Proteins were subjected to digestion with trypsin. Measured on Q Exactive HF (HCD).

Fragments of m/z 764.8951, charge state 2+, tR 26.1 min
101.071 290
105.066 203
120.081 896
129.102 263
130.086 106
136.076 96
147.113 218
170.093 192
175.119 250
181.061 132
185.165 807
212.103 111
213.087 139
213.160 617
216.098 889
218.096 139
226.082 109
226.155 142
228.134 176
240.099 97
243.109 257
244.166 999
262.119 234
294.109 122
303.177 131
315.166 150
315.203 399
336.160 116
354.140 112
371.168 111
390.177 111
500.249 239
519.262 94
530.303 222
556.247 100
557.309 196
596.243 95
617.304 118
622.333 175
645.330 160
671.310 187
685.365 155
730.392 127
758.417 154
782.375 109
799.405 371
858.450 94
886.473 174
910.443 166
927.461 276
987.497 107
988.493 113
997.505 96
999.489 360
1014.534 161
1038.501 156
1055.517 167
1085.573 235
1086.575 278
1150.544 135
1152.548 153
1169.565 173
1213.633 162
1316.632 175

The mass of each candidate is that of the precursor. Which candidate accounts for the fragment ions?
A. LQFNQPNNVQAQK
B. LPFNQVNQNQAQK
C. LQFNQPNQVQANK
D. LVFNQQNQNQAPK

LVFNQQNQNQAPK, listed as D. Tally of matched b and y ions: 2 for A, 2 for B, 1 for C and 12 for D.

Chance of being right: 0.99
Fragment annotation: 101.071 -> immonium Q, 120.081 -> immonium F, 129.102 -> y1-H2O, 130.086 -> y1-NH3, 147.113 -> y1, 185.165 -> a2, 213.160 -> b2, 226.155 -> y2-H2O, 243.109 -> int NQ, 244.166 -> y2, 262.119 -> int FN, 315.203 -> y3, 371.168 -> int NQQ, 390.177 -> int FNQ, 557.309 -> y5, 685.365 -> y6, 730.392 -> b6, 782.375 -> y7-NH3, 799.405 -> y7, 910.443 -> y8-NH3, 927.461 -> y8, 1038.501 -> y9-NH3, 1055.517 -> y9, 1152.548 -> y10-NH3, 1169.565 -> y10, 1316.632 -> y11